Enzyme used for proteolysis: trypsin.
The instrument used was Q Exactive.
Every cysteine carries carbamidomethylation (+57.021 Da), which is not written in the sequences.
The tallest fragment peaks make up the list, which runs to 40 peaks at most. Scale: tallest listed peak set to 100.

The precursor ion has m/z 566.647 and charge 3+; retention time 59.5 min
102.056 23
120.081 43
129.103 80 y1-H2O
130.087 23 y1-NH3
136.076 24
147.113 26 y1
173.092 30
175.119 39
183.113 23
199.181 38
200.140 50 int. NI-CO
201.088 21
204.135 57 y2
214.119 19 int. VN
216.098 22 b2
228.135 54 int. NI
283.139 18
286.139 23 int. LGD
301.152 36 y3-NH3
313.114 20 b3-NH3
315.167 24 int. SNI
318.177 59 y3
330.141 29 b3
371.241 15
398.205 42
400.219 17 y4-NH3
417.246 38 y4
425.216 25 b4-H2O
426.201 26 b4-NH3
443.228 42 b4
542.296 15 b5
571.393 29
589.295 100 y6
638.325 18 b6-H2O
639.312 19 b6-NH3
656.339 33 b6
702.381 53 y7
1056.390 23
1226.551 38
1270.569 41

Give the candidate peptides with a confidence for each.
QSNIVNINLLGDVNGK (0.99)

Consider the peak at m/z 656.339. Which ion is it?
The peak at m/z 656.339 is the ion b6, which here means the first 6 residues (QSNIVN), charge 1+.